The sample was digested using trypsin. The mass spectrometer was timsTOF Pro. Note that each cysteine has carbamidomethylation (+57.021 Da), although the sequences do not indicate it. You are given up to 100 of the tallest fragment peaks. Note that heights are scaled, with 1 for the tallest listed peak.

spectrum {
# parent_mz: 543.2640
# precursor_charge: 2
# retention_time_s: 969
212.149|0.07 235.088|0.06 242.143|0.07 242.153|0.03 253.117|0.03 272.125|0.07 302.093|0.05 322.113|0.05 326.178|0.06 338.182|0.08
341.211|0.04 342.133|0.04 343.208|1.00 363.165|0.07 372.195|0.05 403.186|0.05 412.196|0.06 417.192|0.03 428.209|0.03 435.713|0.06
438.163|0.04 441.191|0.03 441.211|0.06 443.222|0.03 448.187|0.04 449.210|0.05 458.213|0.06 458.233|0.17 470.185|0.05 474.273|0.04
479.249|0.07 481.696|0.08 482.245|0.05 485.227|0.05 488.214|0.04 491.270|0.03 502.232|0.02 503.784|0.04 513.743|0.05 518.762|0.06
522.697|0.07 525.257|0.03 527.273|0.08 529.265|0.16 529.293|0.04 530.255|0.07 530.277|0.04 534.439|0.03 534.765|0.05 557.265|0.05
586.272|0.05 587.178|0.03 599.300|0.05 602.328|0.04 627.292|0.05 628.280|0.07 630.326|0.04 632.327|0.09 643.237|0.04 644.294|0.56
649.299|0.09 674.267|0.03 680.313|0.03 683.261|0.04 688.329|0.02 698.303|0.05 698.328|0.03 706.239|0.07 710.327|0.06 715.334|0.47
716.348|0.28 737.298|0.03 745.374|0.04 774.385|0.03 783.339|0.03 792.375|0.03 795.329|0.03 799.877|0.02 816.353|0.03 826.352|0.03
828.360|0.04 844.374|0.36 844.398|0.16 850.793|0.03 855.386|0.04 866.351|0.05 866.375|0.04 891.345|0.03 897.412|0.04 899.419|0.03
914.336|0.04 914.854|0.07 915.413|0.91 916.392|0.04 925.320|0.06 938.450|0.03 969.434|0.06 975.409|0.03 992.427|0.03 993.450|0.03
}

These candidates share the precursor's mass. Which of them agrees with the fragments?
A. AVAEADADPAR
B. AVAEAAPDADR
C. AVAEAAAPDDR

The peptide is AVAEADADPAR (A). In terms of matched b and y ions, the counts are 10 for A, 6 for B and 7 for C.

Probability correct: 0.99
Peak labels:
242.153 b(3)
272.125 int AEA
326.178 y(3)-NH3
343.208 y(3)
441.211 y(4)-NH3
449.210 y(9)-H2O(2+)
458.213 y(9)(2+)
458.233 y(4)
529.265 y(5)
557.265 b(6)
644.294 y(6)
698.303 y(7)-NH3
715.334 y(7)
844.374 y(8)
897.412 y(9)-H2O
915.413 y(9)